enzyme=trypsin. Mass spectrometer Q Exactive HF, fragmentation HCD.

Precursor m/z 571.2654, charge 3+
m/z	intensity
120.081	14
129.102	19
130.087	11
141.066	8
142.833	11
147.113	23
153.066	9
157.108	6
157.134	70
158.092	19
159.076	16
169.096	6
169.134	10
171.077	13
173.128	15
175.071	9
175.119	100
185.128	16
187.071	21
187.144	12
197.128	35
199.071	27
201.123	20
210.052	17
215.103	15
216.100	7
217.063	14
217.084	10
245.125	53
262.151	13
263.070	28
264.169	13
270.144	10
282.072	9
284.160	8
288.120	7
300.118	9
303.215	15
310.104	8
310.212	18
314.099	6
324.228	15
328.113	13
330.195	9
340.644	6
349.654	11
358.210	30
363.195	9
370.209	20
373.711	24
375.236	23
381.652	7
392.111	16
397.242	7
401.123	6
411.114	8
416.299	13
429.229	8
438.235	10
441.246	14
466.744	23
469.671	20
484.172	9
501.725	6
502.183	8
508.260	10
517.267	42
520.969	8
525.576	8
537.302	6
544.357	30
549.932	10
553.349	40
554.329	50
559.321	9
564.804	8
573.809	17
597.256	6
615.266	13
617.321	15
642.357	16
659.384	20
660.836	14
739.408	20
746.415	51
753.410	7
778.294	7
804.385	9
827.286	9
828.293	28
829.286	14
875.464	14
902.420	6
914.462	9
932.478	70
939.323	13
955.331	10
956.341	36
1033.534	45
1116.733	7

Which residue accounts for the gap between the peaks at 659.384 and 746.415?
The gap is 87.031, which matches serine (S), residue mass 87.032.

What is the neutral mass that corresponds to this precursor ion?
1710.774 Da, calculated as (m/z − 1.00728) × 3.

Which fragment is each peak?
  932.478 y8
  746.415 y6
  1033.534 y9
  517.267 y9(2+)
  544.357 y4
  263.070 b2
  199.071 b2-CH4SO
  373.711 y6(2+)
  147.113 y1
  466.744 y8(2+)
  659.384 y5
  129.102 y1-H2O
  573.809 y10(2+)
  642.357 y5-NH3
  392.111 b3
  617.321 y11(2+)
  303.215 y2
  660.836 y12(2+)
  875.464 y7
  615.266 b6-CH4SO
  328.113 b3-CH4SO
  416.299 y3
  264.169 y4-NH3(2+)
  130.087 y1-NH3
  508.260 y9-H2O(2+)
  438.235 y7(2+)
  549.932 precursor-CH4SO(3+)
  330.195 y5(2+)
  914.462 y8-H2O
  429.229 y7-H2O(2+)
  564.804 y10-H2O(2+)
  288.120 internal TGE

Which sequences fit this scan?
M(+15.99)DESSLTGESDQIRK
Assignment confidence: high, 99%

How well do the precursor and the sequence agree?
The calculated value is m/z 571.2650, and the resulting error is +0.8 ppm.

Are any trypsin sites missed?
1 found, after R14.